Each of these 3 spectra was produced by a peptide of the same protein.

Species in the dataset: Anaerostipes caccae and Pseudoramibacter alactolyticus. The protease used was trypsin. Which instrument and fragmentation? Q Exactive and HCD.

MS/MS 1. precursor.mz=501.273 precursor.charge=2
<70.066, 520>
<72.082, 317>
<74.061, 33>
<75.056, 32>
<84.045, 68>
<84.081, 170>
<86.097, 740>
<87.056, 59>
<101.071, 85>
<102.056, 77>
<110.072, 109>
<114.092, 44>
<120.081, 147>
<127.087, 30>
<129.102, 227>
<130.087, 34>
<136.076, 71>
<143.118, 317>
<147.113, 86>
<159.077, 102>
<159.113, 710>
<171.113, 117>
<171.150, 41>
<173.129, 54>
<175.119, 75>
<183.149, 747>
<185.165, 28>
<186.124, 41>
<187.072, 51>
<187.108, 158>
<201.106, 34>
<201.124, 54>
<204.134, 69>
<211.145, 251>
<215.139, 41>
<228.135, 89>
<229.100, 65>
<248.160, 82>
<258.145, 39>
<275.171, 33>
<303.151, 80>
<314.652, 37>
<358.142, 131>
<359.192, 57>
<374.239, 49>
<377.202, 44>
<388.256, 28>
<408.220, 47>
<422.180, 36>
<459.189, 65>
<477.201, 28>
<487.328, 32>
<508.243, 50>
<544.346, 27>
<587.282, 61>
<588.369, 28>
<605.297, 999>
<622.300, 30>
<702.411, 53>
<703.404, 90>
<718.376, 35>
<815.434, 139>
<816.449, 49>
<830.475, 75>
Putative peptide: SVPIPMETK (0.99)
Marked peaks: 605.297: y5 | 183.149: int PI-CO | 86.097: immonium L/I | 159.113: a2 | 70.066: immonium P | 72.082: immonium V | 211.145: int PI | 129.102: y1-H2O | 84.081: immonium K-NH3 | 187.108: b2 | 815.434: y7 | 358.142: int PME | 147.113: y1 | 248.160: y2 | 303.151: y5++ | 102.056: immonium E | 84.045: immonium E-H2O | 229.100: int PM | 459.189: int PMET | 587.282: y5-H2O | 359.192: y3-H2O | 508.243: y4 | 408.220: y7++ | 377.202: y3 | 718.376: y6 | 201.106: int PM-CO | 130.087: y1-NH3 | 74.061: immonium T
Likely interfering peptide: GIGASAGIGIGK, charge 2, m/z 500.79; its peaks: 171.113: b2 | 204.134: y2 | 228.135: b3 | 374.239: y4 | 544.346: y6 | 702.411: y8 | 830.475: y10

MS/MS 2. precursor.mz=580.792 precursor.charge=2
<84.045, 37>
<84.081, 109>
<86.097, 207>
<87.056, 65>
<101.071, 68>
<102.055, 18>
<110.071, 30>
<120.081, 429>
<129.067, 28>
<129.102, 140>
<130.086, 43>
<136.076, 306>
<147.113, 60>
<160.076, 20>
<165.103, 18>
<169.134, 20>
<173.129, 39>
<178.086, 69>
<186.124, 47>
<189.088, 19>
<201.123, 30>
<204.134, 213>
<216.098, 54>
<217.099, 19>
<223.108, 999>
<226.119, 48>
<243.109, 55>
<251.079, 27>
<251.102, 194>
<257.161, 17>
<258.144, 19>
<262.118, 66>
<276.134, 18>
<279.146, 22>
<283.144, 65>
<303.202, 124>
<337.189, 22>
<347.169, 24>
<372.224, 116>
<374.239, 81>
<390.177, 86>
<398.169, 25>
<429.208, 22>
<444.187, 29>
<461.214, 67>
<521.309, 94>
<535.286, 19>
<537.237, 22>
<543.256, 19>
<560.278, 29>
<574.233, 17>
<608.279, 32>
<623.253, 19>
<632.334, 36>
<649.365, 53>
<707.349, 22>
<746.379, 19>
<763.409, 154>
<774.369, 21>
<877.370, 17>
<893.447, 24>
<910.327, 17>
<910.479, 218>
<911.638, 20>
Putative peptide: SYFNQFAVGK (0.99)
Marked peaks: 223.108: a2 | 120.081: immonium F | 136.076: immonium Y | 910.479: y8 | 204.134: y2 | 251.102: b2 | 763.409: y7 | 129.102: y1-H2O | 303.202: y3 | 84.081: immonium K-NH3 | 521.309: y5 | 390.177: int FNQ | 374.239: y4 | 101.071: immonium Q | 461.214: int NQFA | 262.118: int FN | 87.056: immonium N | 147.113: y1 | 243.109: int NQ | 649.365: y6 | 186.124: y2-H2O | 130.086: y1-NH3 | 84.045: immonium Q-NH3 | 632.334: y6-NH3 | 398.169: b3 | 347.169: int QFA | 893.447: y8-NH3 | 746.379: y7-NH3 | 276.134: int QF

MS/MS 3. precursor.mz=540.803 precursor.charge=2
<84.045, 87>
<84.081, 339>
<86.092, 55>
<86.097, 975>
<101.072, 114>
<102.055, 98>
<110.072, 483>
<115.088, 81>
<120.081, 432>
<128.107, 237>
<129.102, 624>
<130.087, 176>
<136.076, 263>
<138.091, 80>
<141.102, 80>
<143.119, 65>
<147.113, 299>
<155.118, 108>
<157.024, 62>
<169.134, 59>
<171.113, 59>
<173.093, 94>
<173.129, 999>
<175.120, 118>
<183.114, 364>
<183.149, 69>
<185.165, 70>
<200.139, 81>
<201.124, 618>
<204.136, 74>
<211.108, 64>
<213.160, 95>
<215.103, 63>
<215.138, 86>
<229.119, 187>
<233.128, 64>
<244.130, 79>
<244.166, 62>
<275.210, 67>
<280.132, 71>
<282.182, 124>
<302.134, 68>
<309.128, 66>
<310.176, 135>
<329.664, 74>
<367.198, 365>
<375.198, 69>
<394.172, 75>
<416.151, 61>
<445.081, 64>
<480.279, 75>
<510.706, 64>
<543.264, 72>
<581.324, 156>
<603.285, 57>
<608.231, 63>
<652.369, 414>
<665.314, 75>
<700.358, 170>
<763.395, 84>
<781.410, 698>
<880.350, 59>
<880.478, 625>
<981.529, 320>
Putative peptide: VTVEATIGYK (0.99)
Marked peaks: 173.129: a2 | 86.097: immonium L/I | 781.410: y7 | 880.478: y8 | 129.102: y1-H2O | 201.124: b2 | 652.369: y6 | 367.198: y3 | 183.114: b2-H2O | 84.081: immonium K-NH3 | 981.529: y9 | 147.113: y1 | 136.076: immonium Y | 229.119: int VE | 130.087: y1-NH3 | 581.324: y5 | 310.176: y2 | 282.182: b3-H2O | 102.055: immonium E | 173.093: int AT | 84.045: immonium E-H2O | 215.138: int TI | 763.395: y7-H2O | 480.279: y4 | 302.134: int EAT | 143.119: int IG-CO | 211.108: int VE-H2O | 171.113: int IG

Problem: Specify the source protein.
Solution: Repeat protein (ANACAC_01693, B0MDQ0, Anaerostipes caccae).

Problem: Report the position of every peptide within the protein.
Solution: VTVEATIGYK (83-92), SVPIPMETK (102-110), SYFNQFAVGK (334-343).

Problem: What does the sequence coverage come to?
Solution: The covered part amounts to 29 of 542 residues (5%).